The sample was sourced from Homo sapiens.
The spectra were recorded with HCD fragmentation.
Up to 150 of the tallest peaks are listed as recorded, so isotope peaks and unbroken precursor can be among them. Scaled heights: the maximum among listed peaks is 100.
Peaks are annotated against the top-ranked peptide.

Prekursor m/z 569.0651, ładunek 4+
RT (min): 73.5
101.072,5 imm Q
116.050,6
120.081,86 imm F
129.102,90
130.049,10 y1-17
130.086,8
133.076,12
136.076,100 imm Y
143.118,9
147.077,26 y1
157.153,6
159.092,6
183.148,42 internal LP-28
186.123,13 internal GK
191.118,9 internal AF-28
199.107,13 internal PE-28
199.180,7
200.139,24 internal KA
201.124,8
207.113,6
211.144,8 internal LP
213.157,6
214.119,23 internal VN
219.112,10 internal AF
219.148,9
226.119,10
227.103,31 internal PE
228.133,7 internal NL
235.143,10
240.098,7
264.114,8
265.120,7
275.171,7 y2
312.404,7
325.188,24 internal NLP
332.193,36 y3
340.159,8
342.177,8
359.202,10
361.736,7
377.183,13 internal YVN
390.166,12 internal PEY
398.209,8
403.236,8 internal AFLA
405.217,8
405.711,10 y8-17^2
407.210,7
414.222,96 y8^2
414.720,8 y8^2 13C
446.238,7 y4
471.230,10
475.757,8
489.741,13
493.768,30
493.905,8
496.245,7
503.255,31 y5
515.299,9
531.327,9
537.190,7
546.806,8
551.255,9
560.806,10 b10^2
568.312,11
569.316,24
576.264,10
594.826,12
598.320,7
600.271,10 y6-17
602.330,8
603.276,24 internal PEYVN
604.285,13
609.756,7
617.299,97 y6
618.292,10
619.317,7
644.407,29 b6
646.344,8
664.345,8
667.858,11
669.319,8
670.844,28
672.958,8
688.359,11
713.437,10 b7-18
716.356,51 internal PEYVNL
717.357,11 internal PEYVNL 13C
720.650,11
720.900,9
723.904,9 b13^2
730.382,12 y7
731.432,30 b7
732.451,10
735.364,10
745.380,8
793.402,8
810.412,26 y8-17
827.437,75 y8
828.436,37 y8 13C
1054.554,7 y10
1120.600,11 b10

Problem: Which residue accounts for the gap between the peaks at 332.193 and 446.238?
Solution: The residue matching the gap of 114.045 is asparagine (N), residue mass 114.043.

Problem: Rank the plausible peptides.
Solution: LKAFLASPEYVNLPINGNGKQ
Match confidence: 98%

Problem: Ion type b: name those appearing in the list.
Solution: b6, b7, b10 and b13.

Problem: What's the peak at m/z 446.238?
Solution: At m/z 446.238 the ion is y4, which denotes the last 4 residues (NGKQ), charge 1+.

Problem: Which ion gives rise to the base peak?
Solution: The peak at m/z 136.076 belongs to imm Y, i.e. the immonium ion of tyrosine.

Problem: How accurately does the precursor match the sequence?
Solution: Theory gives m/z 569.0627; the error is then +4.3 ppm.